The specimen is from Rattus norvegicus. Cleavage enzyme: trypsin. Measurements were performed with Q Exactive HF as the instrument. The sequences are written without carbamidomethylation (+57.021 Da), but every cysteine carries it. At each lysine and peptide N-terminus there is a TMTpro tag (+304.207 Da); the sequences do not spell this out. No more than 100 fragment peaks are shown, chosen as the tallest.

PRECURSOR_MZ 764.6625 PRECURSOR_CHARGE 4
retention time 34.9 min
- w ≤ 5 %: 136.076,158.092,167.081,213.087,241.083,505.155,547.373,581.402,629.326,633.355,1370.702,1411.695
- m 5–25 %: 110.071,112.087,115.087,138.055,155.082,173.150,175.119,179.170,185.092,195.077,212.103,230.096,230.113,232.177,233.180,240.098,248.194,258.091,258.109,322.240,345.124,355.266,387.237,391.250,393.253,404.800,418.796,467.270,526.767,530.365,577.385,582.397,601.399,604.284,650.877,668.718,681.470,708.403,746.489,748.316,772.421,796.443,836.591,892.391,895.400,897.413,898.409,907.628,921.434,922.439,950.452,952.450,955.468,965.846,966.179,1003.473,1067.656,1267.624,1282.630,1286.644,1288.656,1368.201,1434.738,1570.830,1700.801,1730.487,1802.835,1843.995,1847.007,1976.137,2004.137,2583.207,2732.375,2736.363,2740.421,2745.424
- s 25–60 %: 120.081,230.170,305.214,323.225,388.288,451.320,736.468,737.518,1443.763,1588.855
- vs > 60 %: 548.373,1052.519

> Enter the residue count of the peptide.
The peptide is 15 residues long.

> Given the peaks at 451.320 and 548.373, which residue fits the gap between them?
The step is 97.053; proline (P) has residue mass 97.053 and matches it.

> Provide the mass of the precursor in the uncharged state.
Evaluating 4 × (m/z − 1.00728) gives 3054.621 Da.

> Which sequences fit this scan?
KVACTCDQKPCSCPK
Posterior probability: 99%

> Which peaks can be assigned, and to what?
whole tag 305.214, int(PCS) 345.124, b2++ 418.796, y1 451.320, int(PCSC) 505.155, y6++ 526.767, y2-H2O 530.365, y2 548.373, b9+++ 668.718, y3 708.403, b1 737.518, b2 836.591, b3 907.628, y5 955.468, y6 1052.519, b4 1067.656, b7 1443.763, a9 1976.137, b9 2004.137

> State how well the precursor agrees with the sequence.
Calc. m/z 764.6630, error -0.7 ppm.

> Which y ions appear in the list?
y1, y2, y3, y5 and y6.